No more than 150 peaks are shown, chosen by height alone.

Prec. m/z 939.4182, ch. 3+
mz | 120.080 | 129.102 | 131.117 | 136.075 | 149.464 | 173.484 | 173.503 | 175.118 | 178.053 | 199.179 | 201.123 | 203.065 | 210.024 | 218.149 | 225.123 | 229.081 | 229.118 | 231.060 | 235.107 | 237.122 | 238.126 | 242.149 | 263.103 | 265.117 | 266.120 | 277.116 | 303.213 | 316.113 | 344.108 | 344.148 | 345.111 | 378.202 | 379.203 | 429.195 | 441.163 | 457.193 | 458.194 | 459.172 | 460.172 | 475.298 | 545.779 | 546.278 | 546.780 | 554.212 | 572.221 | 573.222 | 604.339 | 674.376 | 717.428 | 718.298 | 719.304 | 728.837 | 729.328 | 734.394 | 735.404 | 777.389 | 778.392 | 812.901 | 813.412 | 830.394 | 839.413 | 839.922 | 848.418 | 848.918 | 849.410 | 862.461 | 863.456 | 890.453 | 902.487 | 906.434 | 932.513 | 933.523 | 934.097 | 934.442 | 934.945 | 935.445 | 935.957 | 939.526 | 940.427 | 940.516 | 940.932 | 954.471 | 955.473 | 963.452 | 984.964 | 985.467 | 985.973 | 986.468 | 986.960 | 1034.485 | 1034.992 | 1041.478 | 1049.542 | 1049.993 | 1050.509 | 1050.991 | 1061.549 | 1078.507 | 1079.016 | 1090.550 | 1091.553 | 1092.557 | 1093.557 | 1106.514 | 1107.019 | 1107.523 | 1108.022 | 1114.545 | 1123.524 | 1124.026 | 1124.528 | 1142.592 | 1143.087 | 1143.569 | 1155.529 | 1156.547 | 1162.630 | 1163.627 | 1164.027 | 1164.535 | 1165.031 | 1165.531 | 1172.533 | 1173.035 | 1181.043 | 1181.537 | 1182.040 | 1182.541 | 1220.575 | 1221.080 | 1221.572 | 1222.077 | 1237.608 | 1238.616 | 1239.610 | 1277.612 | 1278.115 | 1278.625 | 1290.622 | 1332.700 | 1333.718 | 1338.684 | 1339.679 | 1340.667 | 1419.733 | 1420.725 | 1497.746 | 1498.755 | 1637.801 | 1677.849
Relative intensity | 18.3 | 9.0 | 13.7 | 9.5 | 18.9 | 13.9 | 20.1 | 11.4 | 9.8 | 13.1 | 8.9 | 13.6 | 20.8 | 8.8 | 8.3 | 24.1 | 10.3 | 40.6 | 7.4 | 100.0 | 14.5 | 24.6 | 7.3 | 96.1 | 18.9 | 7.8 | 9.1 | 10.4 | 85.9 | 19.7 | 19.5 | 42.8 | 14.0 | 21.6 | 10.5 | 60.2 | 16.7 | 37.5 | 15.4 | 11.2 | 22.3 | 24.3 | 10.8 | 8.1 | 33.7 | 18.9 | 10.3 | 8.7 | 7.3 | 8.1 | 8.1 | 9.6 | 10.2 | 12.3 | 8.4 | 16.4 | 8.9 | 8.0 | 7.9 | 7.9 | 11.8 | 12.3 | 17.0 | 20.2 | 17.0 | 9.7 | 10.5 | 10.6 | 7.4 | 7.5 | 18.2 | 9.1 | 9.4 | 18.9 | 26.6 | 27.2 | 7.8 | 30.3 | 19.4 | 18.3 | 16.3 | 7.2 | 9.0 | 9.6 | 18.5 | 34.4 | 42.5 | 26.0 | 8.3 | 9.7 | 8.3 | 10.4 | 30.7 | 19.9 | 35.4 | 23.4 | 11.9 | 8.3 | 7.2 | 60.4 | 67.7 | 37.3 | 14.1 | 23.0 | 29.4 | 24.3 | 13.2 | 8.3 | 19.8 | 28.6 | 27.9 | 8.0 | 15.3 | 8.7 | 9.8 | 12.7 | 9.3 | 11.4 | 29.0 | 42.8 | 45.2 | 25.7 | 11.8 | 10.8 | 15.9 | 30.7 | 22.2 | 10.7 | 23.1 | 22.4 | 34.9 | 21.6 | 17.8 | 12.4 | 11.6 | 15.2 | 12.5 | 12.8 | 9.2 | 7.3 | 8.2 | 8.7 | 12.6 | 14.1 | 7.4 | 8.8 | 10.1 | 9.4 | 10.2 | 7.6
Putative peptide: (ac)-ADDLDFETGDAGASATFPMQC(cam)SALRK (confidence 99%)
PTMs: acetylation on the N-terminus and carbamidomethylation on C21
Calculated monoisotopic mass: 2815.2429 Da
Order not fixed by the main ion series: A1-D2, F6-E7, G9-D10, G12-T16, P18-M19, C21-L24, R25-K26
Labelled peaks: F immonium = 120.080, y1-H2O = 129.102, b2 = 229.081, y2 = 303.213, a3 = 316.113, b3 = 344.108, int DDL = 344.148, b3 isotope = 345.111, a4 = 429.195, b4 = 457.193, b4 isotope = 458.194, int DDLD = 459.172, int DDLD isotope = 460.172, y9++ = 545.779, y9++ isotope = 546.278, y9++ 2nd isotope = 546.780, b5-H2O = 554.212, b5 = 572.221, b5 isotope = 573.222, y6 = 734.394, y6 isotope = 735.404, y15++ = 812.901, y16-H2O++ = 839.413, y16++ = 848.418, y16++ isotope = 848.918, y7 = 862.461, y18++ = 934.442, y18++ isotope = 934.945, y18++ 2nd isotope = 935.445, y19++ = 984.964, y19++ isotope = 985.467, y19++ 2nd isotope = 985.973, y19++ 3rd isotope = 986.468, y9 = 1090.550, y9 isotope = 1091.553, y9 2nd isotope = 1092.557, y9 3rd isotope = 1093.557, y10-NH3 = 1220.575, y10 = 1237.608, y10 isotope = 1238.616, y10 2nd isotope = 1239.610

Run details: This one is from Mus musculus. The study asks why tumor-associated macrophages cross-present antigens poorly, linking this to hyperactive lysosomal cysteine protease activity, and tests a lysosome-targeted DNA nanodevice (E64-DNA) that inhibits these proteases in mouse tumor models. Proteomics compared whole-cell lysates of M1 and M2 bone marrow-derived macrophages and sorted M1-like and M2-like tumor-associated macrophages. Enzymatic digestion was performed using trypsin. Fragmentation: HCD; instrument: Orbitrap Fusion Lumos.